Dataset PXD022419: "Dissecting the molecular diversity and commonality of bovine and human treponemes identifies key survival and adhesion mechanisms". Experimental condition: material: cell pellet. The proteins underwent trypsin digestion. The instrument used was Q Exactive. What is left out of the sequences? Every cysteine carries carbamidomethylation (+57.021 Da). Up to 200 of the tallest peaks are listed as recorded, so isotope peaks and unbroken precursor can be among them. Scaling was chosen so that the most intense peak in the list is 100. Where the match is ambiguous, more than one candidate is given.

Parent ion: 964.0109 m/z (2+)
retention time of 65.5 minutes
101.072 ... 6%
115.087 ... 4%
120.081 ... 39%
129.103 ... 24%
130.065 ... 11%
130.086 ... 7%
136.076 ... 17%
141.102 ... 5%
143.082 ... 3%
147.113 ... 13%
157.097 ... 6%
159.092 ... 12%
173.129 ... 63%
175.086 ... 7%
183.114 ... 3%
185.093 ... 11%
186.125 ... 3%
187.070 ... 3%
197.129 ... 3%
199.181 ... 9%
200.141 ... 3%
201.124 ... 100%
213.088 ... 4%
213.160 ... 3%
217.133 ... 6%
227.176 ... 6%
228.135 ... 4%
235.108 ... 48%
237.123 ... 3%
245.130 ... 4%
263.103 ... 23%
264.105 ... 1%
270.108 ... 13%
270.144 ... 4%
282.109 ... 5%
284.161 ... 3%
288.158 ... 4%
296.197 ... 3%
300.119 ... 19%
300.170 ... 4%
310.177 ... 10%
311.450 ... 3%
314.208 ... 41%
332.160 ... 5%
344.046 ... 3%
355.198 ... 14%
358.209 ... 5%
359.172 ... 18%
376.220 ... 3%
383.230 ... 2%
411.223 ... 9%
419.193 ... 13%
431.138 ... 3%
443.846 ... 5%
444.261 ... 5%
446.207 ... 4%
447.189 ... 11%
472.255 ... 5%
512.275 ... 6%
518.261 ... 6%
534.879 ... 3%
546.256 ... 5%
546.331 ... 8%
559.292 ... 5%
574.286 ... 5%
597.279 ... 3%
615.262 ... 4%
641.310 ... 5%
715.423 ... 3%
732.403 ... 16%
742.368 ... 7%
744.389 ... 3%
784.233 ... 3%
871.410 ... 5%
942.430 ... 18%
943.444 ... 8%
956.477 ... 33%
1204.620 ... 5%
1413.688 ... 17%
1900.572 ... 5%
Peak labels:
m/z 147.113: y1
m/z 310.177: y2
m/z 411.223: y3
m/z 512.275: y4
m/z 641.310: y5
m/z 742.368: y6
m/z 871.410: y7
m/z 942.430: y8
m/z 1413.688: y12
m/z 201.124: b2
m/z 314.208: b3
m/z 129.103: y1-H2O
m/z 130.086: y1-NH3
m/z 183.114: b2-H2O
m/z 296.197: b3-H2O
m/z 173.129: a2
m/z 157.097: SP-CO internal
m/z 185.093: SP internal
m/z 199.181: IL-CO internal
m/z 200.141: NI-CO internal
m/z 213.160: VI internal
m/z 217.133: PF-CO internal
m/z 227.176: IL internal
m/z 228.135: NI internal
m/z 245.130: PF internal
m/z 332.160: SPF internal
m/z 359.172: PFN internal
m/z 446.207: SPFN internal
m/z 472.255: PFNI internal
m/z 120.081: immonium F
m/z 136.076: immonium Y
Putative IDs:
1. TVILSPFNIAETETTYK, 99%
PTMs: none
Calculated mass: 1925.9986 Da
Matched intensity: 56%
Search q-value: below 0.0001
Source protein: Sulfatase-modifying factor enzyme-like domain-containing protein (HMPREF9195_00570, A0AA87TFT5)
Residues whose order the peaks leave open: T1-V2, L4-S5, P6-I9